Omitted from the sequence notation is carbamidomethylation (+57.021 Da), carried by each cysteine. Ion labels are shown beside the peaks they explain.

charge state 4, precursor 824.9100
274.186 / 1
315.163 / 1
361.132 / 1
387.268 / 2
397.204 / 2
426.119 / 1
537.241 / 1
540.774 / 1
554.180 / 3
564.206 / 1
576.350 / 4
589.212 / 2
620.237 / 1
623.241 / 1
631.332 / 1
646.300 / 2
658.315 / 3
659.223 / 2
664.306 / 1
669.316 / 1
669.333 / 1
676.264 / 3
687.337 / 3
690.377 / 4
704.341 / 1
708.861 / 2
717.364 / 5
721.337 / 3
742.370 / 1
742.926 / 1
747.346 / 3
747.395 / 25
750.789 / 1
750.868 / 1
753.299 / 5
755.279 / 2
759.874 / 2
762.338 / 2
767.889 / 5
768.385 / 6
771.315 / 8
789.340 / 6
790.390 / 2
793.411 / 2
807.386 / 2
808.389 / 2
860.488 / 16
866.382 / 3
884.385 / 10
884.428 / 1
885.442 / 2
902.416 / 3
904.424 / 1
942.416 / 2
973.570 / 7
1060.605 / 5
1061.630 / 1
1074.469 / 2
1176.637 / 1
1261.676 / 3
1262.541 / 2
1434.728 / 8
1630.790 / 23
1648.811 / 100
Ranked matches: no peptide assigned

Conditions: Origin (species): Caulobacter vibrioides NA1000. Protease used: trypsin. The instrument was timsTOF Pro.